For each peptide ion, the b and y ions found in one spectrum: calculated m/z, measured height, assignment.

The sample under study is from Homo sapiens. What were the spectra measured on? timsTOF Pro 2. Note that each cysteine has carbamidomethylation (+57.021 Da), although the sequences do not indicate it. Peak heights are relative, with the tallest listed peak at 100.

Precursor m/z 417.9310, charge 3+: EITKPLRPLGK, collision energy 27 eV
317.218 <10> (y(3))
390.758 <46> (y(7)++)
414.271 <9> (y(4))
454.806 <21> (y(8)++)
505.329 <21> (y(9)++)
553.340 <24> (b(10)++)
561.872 <28> (y(10)++)
570.372 <14> (y(5))
683.456 <22> (y(6))
780.509 <100> (y(7))
838.515 <13> (b(7))
908.604 <5> (y(8))

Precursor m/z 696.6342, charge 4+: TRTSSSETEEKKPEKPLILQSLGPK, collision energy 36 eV
414.271 <18> (y(4))
533.268 <63> (b(5))
533.337 <83> (y(10)++)
620.300 <32> (b(6))
629.362 <77> (y(6))
682.836 <62> (b(12)++)
710.432 <60> (y(13)++)
742.446 <89> (y(7))
749.342 <73> (b(7))
774.480 <54> (y(14)++)
838.527 <79> (y(15)++)
855.530 <100> (y(8))
859.931 <86> (b(15)++)
965.000 <54> (b(17)++)
968.614 <37> (y(9))
979.433 <41> (b(9))
1065.667 <61> (y(10))
1108.475 <52> (b(10))
1364.665 <54> (b(12))

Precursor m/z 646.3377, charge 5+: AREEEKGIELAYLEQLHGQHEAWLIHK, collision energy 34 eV
284.172 <43> (y(2))
372.188 <50> (b(6)++)
397.256 <60> (y(3))
486.231 <59> (b(4))
510.340 <50> (y(4))
517.283 <66> (y(8)++)
609.823 <72> (y(10)++)
613.822 <100> (b(11)++)
615.273 <28> (b(5))
678.352 <33> (y(11)++)
695.354 <48> (b(12)++)
696.419 <46> (y(5))
734.894 <76> (y(12)++)
743.368 <47> (b(6))
751.896 <33> (b(13)++)
767.456 <18> (y(6))
798.923 <37> (y(13)++)
800.390 <69> (b(7))
816.417 <69> (b(14)++)
863.445 <15> (y(14)++)
880.447 <46> (b(15)++)
896.499 <31> (y(7))
913.474 <80> (b(8))
1001.518 <47> (y(16)++)
1005.518 <69> (b(17)++)
1033.558 <65> (y(8))
1037.037 <51> (y(17)++)
1218.638 <24> (y(10))
1226.638 <7> (b(11))

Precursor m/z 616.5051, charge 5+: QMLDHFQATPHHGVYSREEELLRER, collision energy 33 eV
287.177 <96> (y(4)++)
537.283 <76> (y(8)++)
625.276 <19> (b(5))
740.381 <63> (y(11)++)
772.345 <57> (b(6))
789.915 <50> (y(12)++)
886.956 <100> (y(14)++)
900.403 <40> (b(7))
971.440 <44> (b(8))
1003.476 <27> (b(17)++)
1054.535 <60> (y(17)++)
1072.488 <52> (b(9))

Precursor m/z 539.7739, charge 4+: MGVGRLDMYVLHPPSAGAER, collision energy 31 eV
375.199 <81> (y(3))
392.701 <43> (y(8)++)
461.230 <77> (y(9)++)
503.257 <97> (y(5))
517.773 <82> (y(10)++)
590.289 <70> (y(6))
614.344 <51> (b(6))
687.342 <100> (y(7))
784.395 <35> (y(8))
921.454 <25> (y(9))
991.485 <67> (b(19)++)
1034.538 <46> (y(10))

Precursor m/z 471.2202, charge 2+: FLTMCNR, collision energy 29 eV
261.160 <32> (b(2))
362.207 <34> (b(3))
449.193 <26> (y(3))
580.233 <36> (y(4))
681.281 <100> (y(5))
794.365 <16> (y(6))

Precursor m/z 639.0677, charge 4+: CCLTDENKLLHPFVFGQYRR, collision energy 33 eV
321.069 <25> (b(2))
434.153 <38> (b(3))
585.314 <100> (y(9)++)
653.844 <46> (y(10)++)
710.386 <44> (y(11)++)
766.928 <53> (y(12)++)
779.270 <32> (b(6))
826.432 <47> (y(6))
887.997 <29> (y(14)++)
925.500 <24> (y(7))
1010.032 <31> (y(16)++)

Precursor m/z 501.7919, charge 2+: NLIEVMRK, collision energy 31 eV
341.218 <20> (b(3))
434.254 <23> (y(3))
533.323 <14> (y(4))
662.365 <65> (y(5))
775.449 <100> (y(6))
888.534 <8> (y(7))

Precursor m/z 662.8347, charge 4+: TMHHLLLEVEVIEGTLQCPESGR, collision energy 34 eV
448.215 <41> (y(4))
488.258 <79> (b(8)++)
537.792 <100> (b(9)++)
545.268 <65> (y(5))
620.297 <58> (b(5))
651.847 <89> (b(11)++)
705.298 <52> (y(6))
733.381 <50> (b(6))
801.421 <76> (b(14)++)
833.357 <37> (y(7))
846.465 <49> (b(7))
908.487 <76> (b(16)++)
975.508 <20> (b(8))
1074.576 <32> (b(9))
1104.510 <70> (y(10))
1203.619 <58> (b(10))
1233.553 <45> (y(11))
1302.688 <34> (b(11))
1346.637 <50> (y(12))

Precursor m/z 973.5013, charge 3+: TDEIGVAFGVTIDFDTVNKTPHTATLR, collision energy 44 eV
217.082 <45> (b(2))
346.124 <43> (b(3))
459.209 <39> (b(4))
516.230 <44> (b(5))
615.298 <71> (b(6))
669.878 <48> (y(12)++)
686.336 <49> (b(7))
795.447 <64> (y(7))
800.926 <52> (y(14)++)
833.404 <45> (b(8))
858.439 <49> (y(15)++)
890.425 <29> (b(9))
896.495 <31> (y(8))
914.981 <32> (y(16)++)
989.494 <17> (b(10))
1015.039 <45> (y(18)++)
1024.590 <38> (y(9))
1043.550 <64> (y(19)++)
1117.084 <36> (y(20)++)
1138.633 <47> (y(10))
1152.603 <100> (y(21)++)
1202.137 <48> (y(22)++)
1230.108 <6> (b(23)++)
1230.648 <81> (y(23)++)
1287.190 <6> (y(24)++)
1453.776 <26> (y(13))
1600.844 <32> (y(14))

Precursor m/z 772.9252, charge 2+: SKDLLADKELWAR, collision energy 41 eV
444.245 <56> (b(4))
545.319 <34> (y(4))
557.329 <77> (b(5))
628.366 <58> (b(6))
674.362 <57> (y(5))
743.393 <44> (b(7))
802.457 <56> (y(6))
917.484 <64> (y(7))
988.521 <100> (y(8))
1101.605 <47> (y(9))
1214.689 <34> (y(10))
1329.716 <36> (y(11))

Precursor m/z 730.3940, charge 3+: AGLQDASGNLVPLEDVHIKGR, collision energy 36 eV
242.150 <91> (b(3))
412.741 <53> (y(7)++)
473.319 <49> (y(4))
485.235 <61> (b(5))
533.804 <43> (y(9)++)
556.273 <36> (b(6))
582.330 <63> (y(10)++)
610.378 <75> (y(5))
631.864 <45> (y(11)++)
643.305 <39> (b(7))
688.406 <17> (y(12)++)
709.447 <7> (y(6))
773.939 <68> (y(14)++)
814.369 <100> (b(9))
817.455 <96> (y(15)++)
824.474 <39> (y(7))
852.973 <94> (y(16)++)
910.487 <55> (y(17)++)
927.453 <36> (b(10))
953.516 <31> (y(8))
974.516 <50> (y(18)++)
1026.521 <26> (b(11))
1031.058 <43> (y(19)++)
1059.569 <34> (y(20)++)
1066.600 <37> (y(9))
1163.653 <55> (y(10))
1262.722 <31> (y(11))